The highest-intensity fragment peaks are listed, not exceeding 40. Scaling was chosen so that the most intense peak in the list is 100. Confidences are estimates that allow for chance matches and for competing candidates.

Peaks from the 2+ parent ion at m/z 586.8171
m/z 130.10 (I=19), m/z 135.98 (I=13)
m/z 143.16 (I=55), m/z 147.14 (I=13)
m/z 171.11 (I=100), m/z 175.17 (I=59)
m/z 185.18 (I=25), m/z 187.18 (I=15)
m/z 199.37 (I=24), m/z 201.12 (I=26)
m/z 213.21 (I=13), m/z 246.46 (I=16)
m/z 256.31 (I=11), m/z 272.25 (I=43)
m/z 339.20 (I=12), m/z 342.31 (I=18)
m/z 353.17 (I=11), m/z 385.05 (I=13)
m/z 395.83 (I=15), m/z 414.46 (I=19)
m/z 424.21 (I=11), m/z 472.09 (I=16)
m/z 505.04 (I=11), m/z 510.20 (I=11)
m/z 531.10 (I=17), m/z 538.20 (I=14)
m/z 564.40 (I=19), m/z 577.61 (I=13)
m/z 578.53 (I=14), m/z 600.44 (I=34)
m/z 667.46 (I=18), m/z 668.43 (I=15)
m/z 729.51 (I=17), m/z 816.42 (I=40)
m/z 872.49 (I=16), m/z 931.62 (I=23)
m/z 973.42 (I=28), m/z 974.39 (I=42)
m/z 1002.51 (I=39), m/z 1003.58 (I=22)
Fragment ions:
143.16	a2
171.11	b2
175.17	y1
339.20	b4-H2O
342.31	y3-NH3
600.44	y5
729.51	y6
816.42	y7
931.62	y8
1002.51	y9
1003.58	y9 isotope
Peptide: AVADSEQIIAR [almost certain]
Formula: C49H85N15O18
Theoretical neutral mass: 1171.6197 Da
Bonds covered: 6 of 10
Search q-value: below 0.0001
Source protein: Transcriptional regulator, TetR family protein (MSMEG_0916, A0QQY1)
Residues: 134-144
Measured neutral mass: 1171.620 Da
Residues whose order the peaks leave open: A1-V2, Q7-A10

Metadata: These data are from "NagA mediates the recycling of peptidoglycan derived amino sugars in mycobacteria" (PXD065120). The specimen is from Mycolicibacterium smegmatis. Whole-cell proteomics of Mycobacterium smegmatis wild type and a nagA deletion mutant grown in 7H9 medium to mid-exponential phase. The study asks how loss of the GlcNAc-6-P deacetylase NagA changes cell wall related protein abundance. Sample conditions: material: whole cells; medium: Middlebrook 7H9; time: mid-exponential phase (OD600 0.8); genotype: wild type. The proteins were cleaved with trypsin. The instrument was Orbitrap Fusion. Fragment tolerance: 0.5 m/z.